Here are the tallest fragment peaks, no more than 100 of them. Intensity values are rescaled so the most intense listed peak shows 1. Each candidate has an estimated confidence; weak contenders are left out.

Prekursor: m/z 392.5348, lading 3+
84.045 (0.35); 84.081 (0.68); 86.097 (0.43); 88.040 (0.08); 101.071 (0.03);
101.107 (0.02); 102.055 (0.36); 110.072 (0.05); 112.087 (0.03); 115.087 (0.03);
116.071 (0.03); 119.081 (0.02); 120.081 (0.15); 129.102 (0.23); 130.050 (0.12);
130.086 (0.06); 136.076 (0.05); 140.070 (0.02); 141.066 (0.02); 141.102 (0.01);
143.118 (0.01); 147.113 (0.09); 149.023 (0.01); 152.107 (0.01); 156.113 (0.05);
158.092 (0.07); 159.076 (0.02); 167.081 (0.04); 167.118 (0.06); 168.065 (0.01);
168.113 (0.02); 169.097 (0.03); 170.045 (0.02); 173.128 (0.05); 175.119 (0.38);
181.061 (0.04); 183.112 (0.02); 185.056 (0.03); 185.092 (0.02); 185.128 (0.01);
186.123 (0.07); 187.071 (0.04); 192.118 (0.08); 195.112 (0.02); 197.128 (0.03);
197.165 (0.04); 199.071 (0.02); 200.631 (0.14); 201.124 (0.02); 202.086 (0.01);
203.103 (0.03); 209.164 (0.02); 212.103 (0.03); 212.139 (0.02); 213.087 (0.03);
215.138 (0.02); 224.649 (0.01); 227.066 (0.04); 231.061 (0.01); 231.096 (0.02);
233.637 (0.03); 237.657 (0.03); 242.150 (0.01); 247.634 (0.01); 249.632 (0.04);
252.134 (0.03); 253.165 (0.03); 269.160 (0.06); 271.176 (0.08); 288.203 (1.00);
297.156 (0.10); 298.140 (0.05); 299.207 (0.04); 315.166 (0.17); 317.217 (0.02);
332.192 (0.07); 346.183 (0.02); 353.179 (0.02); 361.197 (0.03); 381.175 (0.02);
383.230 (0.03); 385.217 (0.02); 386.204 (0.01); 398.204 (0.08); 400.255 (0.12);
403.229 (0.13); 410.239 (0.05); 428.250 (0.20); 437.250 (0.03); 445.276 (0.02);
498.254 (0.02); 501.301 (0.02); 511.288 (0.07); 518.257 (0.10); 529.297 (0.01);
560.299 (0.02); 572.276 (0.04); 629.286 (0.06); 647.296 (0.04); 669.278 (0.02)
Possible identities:
1) KGEITEDDLR	high
PTMs: none; Chemical formula: C48H82N14O20; Share of listed intensity explained: 66%; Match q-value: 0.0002; From protein: Ribosome-recycling factor (frr, A0A0B6AGL3); Precursor neutral mass: 1174.583 Da; Residues whose order the peaks leave open: K1-G2
Fragment ions: 288.203 [y2], 84.081 [imm(K-NH3)], 86.097 [imm(L/I)], 175.119 [y1], 102.055 [imm(E)], 84.045 [imm(E-H2O)], 428.250 [b4], 315.166 [b3], 403.229 [y3], 400.255 [a4], 297.156 [b3-H2O], 518.257 [y4], 88.040 [imm(D)], 271.176 [y2-NH3], 511.288 [b5-H2O], 158.092 [y1-NH3], 186.123 [b2], 629.286 [y5-H2O], 410.239 [b4-H2O], 298.140 [b3-NH3], 187.071 [int GE], 647.296 [y5], 169.097 [b2-NH3], 213.087 [int TE-H2O], 197.128 [int IT-H2O], 112.087 [imm(R-NH3)], 203.103 [int TE-CO], 231.096 [int TE], 101.107 [a1], 215.138 [int IT], 159.076 [int GE-CO], 385.217 [y3-H2O], 501.301 [a5], 168.113 [b2-H2O], 386.204 [y3-NH3], 529.297 [b5], 231.061 [int DD]

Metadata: Sample: Priestia megaterium NBRC 15308 = ATCC 14581. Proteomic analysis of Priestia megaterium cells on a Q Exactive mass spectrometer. The sample: strain: NBRC 15308 (ATCC 14581). The sample was digested using trypsin. Run on Q Exactive.